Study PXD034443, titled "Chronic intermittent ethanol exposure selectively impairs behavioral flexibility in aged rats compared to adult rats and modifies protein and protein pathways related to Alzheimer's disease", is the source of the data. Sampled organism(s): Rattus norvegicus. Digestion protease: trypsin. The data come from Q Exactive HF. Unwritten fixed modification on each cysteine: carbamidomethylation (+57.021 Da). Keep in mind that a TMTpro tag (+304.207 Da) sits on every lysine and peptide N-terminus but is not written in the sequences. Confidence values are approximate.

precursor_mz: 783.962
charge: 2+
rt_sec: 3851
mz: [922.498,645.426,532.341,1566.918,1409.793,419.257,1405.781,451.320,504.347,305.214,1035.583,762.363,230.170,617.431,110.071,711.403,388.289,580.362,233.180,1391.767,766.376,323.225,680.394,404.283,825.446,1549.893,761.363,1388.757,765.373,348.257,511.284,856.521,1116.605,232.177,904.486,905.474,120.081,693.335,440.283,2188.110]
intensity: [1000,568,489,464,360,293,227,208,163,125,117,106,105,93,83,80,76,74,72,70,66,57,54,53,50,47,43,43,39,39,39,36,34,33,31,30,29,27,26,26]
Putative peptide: NIIPNMEK - 0.99
Calculated monoisotopic mass: 1565.9096 Da
Explained intensity: 69%
Source protein: Small ribosomal subunit protein uS15m (Mrps15, Q5XI37)
Neutral mass: 1565.909 Da
Assignments:
922.50 y5
645.43 b3
532.34 b2
1566.92 parent
419.26 b1
451.32 y1
504.35 a2
305.21 intact tag
1035.58 y6
617.43 a3
711.40 y3
580.36 y2
825.45 y4
856.52 b5
1116.61 b7
904.49 y5-H2O
905.47 y5-NH3